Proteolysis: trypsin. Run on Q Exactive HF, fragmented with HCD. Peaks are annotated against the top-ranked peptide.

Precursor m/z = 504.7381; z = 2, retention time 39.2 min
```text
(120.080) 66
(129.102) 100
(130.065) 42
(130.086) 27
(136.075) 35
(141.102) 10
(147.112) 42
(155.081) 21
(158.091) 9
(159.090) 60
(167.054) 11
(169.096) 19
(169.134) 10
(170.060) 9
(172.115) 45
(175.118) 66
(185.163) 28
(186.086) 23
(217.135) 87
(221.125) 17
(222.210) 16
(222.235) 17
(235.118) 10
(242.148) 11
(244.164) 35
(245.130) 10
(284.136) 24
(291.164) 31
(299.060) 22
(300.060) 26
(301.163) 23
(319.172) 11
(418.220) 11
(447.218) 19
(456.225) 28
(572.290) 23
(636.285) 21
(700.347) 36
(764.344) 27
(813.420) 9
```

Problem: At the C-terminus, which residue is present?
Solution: Arginine (R)

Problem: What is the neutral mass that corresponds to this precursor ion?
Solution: 1007.462 Da [(m/z − 1.00728) × 2].

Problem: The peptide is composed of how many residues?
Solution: Residues: 8.

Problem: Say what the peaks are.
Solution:
158.091 → y1-NH3
159.090 → imm. W
175.118 → y1
217.135 → a2
245.130 → b2
418.220 → y3
572.290 → y5-CH4SO
636.285 → y5
700.347 → y6-CH4SO
764.344 → y6

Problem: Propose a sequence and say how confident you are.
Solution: MLQAM[+15.9949]GWR
Certainty: 98%

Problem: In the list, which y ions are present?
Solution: y1, y3, y5 and y6.

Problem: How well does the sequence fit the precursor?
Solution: We calculate m/z 504.7413, so the error is -6.4 ppm.